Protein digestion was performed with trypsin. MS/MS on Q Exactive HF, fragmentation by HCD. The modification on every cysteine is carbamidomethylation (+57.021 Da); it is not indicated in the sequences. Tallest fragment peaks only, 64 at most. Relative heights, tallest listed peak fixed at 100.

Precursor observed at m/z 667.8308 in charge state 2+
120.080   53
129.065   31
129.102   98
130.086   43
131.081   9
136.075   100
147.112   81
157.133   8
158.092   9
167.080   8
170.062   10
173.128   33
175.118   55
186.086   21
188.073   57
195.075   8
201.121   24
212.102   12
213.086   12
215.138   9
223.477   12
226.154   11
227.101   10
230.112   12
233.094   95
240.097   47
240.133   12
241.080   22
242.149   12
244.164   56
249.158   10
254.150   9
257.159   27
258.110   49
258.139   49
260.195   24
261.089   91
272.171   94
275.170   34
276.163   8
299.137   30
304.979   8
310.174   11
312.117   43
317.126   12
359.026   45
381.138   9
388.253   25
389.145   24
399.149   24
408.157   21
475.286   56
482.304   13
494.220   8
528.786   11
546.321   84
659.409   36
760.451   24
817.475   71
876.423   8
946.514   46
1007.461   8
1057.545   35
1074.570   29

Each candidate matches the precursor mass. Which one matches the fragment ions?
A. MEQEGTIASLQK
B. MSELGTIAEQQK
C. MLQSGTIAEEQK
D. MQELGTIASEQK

A fits best.

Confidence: 0.99
Fragment ions: 129.102: y1-H2O | 130.086: y1-NH3 | 147.112: y1 | 233.094: a2 | 257.159: y2-H2O | 261.089: b2 | 275.170: y2 | 388.253: y3 | 389.145: b3 | 475.286: y4 | 528.786: y10-H2O++ | 546.321: y5 | 659.409: y6 | 760.451: y7 | 817.475: y8 | 946.514: y9 | 1057.545: y10-NH3 | 1074.570: y10